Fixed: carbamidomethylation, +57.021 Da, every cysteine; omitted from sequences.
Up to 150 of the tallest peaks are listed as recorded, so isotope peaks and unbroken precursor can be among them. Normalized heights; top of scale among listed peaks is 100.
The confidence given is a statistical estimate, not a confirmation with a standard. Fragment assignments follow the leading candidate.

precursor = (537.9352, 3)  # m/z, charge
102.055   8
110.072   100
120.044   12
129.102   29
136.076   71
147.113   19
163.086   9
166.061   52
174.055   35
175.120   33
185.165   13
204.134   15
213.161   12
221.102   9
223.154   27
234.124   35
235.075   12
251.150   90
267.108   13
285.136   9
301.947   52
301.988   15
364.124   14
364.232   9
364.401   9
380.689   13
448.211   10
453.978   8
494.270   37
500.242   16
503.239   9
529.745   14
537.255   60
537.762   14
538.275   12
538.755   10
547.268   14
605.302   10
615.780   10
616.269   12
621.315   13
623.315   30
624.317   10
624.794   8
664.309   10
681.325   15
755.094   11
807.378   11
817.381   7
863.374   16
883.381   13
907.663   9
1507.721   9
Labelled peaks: 175.120: y1 +R, 494.270: y4 +FAT, 623.315: y5 +E, 380.689: y6^2 +H, 817.381: y7 +G, 503.239: y9^2 +ST, 624.794: y11^2 +QD, 681.325: y12^2 +I, 500.242: y13^3 +H, 251.150: b2 +IH, 364.232: b3 +I, 605.302: y5-18, 615.780: y11-18^2, 616.269: y11-17^2, 223.154: a2, 267.108: int(HE), 102.055: immonium E, 110.072: immonium H, 624.317: y5 iso1
Peptide candidates:
* IHIQDSTGHEFATR (prob. 99%)
Modifications: none | Chemical formula: C69H106N22O23 | Calculated monoisotopic mass: 1610.7801 Da | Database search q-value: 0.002 | Precursor neutral mass: 1610.784 Da | Residues the ladder does not order: Q4-D5, S6-T7, F11-T13

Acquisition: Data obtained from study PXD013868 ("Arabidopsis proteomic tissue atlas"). The sample was sourced from Arabidopsis thaliana. The sample: strain: Columbia-0; genotype: wild type. The peptides come from proteins digested with trypsin. Instrument: Q Exactive HF; fragmentation: HCD.